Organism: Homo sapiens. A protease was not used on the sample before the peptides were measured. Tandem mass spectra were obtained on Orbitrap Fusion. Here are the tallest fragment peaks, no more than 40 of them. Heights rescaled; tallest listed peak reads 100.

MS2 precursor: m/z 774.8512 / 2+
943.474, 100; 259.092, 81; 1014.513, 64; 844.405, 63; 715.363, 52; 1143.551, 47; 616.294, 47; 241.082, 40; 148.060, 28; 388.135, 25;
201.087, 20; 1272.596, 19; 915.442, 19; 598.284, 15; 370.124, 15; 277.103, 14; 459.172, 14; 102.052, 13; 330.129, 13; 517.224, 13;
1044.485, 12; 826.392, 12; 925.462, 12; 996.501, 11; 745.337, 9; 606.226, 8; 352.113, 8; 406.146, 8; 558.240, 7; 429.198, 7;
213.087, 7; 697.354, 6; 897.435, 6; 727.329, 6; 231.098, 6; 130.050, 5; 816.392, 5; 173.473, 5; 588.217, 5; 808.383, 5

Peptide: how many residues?
It has 14 residues.

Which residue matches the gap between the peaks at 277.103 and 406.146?
The interval measures 129.043 and matches glutamate (E), residue mass 129.043.

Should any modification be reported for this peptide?
No, there is none to report.

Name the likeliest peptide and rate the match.
GSEDKVVEVAEEEE
Reliability: 0.99

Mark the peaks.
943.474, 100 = b9; 259.092, 81 = y2-H2O; 1014.513, 64 = b10; 844.405, 63 = b8; 715.363, 52 = b7; 1143.551, 47 = b11; 616.294, 47 = b6; 241.082, 40 = ?; 148.060, 28 = y1; 388.135, 25 = y3-H2O;
201.087, 20 = int(AE); 1272.596, 19 = b12; 915.442, 19 = ?; 598.284, 15 = b6-H2O; 370.124, 15 = ?; 277.103, 14 = y2; 459.172, 14 = int(AEEE); 102.052, 13 = ?; 330.129, 13 = int(AEE); 517.224, 13 = b5;
1044.485, 12 = ?; 826.392, 12 = b8-H2O; 925.462, 12 = b9-H2O; 996.501, 11 = b10-H2O; 745.337, 9 = ?; 606.226, 8 = y5; 352.113, 8 = ?; 406.146, 8 = y3; 558.240, 7 = ?; 429.198, 7 = int(EVAE);
213.087, 7 = ?; 697.354, 6 = b7-H2O; 897.435, 6 = ?; 727.329, 6 = ?; 231.098, 6 = ?; 130.050, 5 = y1-H2O; 816.392, 5 = ?; 173.473, 5 = ?; 588.217, 5 = y5-H2O; 808.383, 5 = ?

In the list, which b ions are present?
b5, b6, b7, b8, b9, b10, b11 and b12.

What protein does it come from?
Amyloid-beta precursor protein (APP, P05067), residues 220 to 233.